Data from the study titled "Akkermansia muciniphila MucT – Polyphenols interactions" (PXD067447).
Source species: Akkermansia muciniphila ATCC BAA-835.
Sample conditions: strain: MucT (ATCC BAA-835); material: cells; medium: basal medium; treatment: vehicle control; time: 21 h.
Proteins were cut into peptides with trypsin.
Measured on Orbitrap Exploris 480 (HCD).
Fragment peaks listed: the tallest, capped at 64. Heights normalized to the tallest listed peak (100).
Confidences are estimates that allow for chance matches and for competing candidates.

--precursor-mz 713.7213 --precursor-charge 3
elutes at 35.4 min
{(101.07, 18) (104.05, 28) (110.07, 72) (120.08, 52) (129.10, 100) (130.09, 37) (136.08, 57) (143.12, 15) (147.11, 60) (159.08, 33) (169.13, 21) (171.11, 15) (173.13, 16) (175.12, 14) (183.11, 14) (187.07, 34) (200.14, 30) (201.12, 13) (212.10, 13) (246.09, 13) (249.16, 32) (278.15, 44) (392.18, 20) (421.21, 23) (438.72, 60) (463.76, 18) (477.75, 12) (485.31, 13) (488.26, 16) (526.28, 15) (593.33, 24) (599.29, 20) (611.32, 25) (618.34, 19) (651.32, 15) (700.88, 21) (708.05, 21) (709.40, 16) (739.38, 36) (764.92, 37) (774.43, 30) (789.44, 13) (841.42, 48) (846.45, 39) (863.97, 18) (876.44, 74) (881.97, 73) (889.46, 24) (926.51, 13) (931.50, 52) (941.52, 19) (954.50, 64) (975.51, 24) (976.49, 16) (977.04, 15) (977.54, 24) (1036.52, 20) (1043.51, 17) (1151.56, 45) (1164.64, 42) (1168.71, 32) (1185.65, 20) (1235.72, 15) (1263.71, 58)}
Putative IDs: {"DAANALRELPLVHQYAVMK": "high, 98%"}
Theoretical neutral mass: 2138.1306 Da
Precursor mass error: +5.3 ppm
Matched intensity: 70%
Bonds covered: 13 of 18
Protein match: Redoxin domain protein (Amuc_0260, B2UMF4)
Position in protein: 704-722
Order not fixed by the main ion series: D1-A2, N4-E8
Assigned peaks: 147.11 -> y1, 278.15 -> y2, 611.32 -> y5, 739.38 -> y6, 876.44 -> y7, 438.72 -> y7^2, 975.51 -> y8, 488.26 -> y8^2, 1185.65 -> y10, 593.33 -> y10^2, 941.52 -> y16^2, 977.04 -> y17^2, 187.07 -> b2, 841.42 -> b8, 421.21 -> b8^2, 954.50 -> b9, 477.75 -> b9^2, 526.28 -> b10^2, 1164.64 -> b11, 1263.71 -> b12, 700.88 -> b13^2, 764.92 -> b14^2, 846.45 -> b15^2, 881.97 -> b16^2, 931.50 -> b17^2, 129.10 -> y1-18, 130.09 -> y1-17, 159.08 -> a2, 926.51 -> a9, 1235.72 -> a12, 708.05 -> precursor-17^3, 143.12 -> int AV-28, 171.11 -> int AV, 101.07 -> imm Q, 104.05 -> imm M, 110.07 -> imm H, 136.08 -> imm Y